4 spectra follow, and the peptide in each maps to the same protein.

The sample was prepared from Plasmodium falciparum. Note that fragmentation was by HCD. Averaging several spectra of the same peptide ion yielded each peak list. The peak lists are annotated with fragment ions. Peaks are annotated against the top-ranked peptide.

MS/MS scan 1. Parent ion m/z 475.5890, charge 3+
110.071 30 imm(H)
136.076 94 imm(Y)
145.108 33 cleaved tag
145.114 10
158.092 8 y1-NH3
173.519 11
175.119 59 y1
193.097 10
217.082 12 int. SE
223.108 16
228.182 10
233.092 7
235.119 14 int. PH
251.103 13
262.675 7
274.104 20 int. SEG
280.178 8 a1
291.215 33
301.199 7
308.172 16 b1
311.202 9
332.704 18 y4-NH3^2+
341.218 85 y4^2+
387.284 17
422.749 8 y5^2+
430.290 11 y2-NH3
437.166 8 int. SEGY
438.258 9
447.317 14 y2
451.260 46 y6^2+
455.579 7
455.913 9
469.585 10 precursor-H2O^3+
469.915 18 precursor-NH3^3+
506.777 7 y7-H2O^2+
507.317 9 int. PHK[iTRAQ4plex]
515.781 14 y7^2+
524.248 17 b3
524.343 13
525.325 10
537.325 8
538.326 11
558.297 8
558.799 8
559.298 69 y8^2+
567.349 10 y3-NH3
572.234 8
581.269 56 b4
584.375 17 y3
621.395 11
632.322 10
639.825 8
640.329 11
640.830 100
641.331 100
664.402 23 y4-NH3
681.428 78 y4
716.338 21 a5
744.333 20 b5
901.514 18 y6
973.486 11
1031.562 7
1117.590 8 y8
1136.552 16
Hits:
- [iTRAQ4plex]-YSEGYPHK[iTRAQ4plex]R 0.99

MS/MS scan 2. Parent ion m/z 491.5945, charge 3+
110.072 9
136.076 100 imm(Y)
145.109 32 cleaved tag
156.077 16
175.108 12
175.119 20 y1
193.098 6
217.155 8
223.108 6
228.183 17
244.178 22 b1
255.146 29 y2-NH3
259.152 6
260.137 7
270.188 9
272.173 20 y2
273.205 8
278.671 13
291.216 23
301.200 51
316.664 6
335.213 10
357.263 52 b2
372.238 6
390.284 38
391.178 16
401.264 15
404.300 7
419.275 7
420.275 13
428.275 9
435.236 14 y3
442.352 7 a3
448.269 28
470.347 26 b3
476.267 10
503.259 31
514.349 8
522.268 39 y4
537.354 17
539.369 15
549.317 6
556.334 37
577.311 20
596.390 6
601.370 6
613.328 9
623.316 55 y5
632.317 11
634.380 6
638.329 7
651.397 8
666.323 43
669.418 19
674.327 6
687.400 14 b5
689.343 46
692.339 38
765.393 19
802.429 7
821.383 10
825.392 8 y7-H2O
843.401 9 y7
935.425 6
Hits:
- [iTRAQ4plex]-VIIC[Carbamidomethyl]GYTSYPR 0.99

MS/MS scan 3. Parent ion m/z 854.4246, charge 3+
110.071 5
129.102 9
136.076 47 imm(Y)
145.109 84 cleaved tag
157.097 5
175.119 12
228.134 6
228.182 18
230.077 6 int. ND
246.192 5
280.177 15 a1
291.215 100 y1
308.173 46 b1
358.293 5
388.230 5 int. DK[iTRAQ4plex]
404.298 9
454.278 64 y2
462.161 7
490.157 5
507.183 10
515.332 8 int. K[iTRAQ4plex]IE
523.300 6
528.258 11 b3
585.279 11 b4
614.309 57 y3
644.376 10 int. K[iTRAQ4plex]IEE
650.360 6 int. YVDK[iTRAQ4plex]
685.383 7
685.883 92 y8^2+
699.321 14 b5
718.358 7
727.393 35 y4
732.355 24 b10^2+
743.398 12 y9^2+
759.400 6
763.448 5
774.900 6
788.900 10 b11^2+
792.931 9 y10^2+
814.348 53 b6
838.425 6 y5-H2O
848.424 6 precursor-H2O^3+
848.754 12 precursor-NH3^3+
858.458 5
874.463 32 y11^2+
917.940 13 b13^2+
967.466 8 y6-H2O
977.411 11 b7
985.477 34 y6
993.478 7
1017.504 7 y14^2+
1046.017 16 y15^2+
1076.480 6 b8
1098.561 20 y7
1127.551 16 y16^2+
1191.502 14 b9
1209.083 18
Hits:
- [iTRAQ4plex]-YYGGNDYVDK[iTRAQ4plex]IEELC[Carbamidomethyl]YK[iTRAQ4plex] 0.99

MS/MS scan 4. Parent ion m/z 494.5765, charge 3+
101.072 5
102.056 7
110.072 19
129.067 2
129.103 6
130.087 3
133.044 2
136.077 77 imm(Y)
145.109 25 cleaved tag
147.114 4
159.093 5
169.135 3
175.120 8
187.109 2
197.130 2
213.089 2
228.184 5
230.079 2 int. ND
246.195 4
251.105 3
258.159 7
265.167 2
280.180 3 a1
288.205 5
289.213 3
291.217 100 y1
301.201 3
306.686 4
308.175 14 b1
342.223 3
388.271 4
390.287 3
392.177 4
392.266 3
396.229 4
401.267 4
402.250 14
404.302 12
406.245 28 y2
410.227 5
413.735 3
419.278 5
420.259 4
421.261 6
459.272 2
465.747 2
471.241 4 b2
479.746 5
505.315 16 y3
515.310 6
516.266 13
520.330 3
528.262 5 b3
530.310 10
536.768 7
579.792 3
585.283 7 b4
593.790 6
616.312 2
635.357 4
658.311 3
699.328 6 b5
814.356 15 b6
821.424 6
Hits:
- [iTRAQ4plex]-YYGGNDYVDK[iTRAQ4plex] 0.99

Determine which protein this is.
Serine hydroxymethyltransferase (SHMT, Q8I566).

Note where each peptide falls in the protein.
YSEGYPHKR (54-62), YYGGNDYVDK (63-72), YYGGNDYVDKIEELCYK (63-79), VIICGYTSYPR (177-187).

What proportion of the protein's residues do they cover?
The peptides include 37 of the 442 residues of the protein (8%).